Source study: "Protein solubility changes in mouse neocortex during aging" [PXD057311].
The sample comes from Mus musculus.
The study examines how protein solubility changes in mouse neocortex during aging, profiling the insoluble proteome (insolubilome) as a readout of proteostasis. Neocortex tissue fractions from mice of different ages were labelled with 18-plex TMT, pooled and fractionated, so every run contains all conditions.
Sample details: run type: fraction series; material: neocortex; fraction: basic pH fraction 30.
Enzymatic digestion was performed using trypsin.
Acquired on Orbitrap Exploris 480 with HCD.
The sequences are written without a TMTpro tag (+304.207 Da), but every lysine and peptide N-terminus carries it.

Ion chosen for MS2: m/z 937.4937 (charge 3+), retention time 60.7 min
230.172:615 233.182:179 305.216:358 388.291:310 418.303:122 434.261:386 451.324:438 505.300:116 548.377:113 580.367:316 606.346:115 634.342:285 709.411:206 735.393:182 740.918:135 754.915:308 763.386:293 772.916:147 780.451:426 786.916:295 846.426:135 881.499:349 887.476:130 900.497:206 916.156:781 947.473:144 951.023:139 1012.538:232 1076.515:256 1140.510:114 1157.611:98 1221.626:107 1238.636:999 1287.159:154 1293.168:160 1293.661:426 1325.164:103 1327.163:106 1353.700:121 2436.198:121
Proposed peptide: EAEEM[Oxidation]TEKPEMTAEEK, strong, 90%
Elemental formula: C100[13C]21H199N21[15N]6O43S2 | Calculated mass: 2809.4183 Da | Share of listed intensity explained: 66% | Bond coverage: 14 of 15 | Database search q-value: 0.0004 | Source protein: Cilia- and flagella-associated protein 36 (Cfap36, Q8C6E0) | Order not fixed by the main ion series: P9-E10
Marked peaks:
305.216  whole tag
434.261  b1
451.324  y1
505.300  b2
580.367  y2
606.346  a3
634.342  b3
709.411  y3
735.393  a4
763.386  b4
780.451  y4
786.916  b8(2+)
846.426  b5-64
881.499  y5
900.497  y10(2+)
916.156  precursor-64(3+)
947.473  b6-64
951.023  y11(2+)
1012.538  y6
1076.515  b7-64
1140.510  b7
1238.636  y8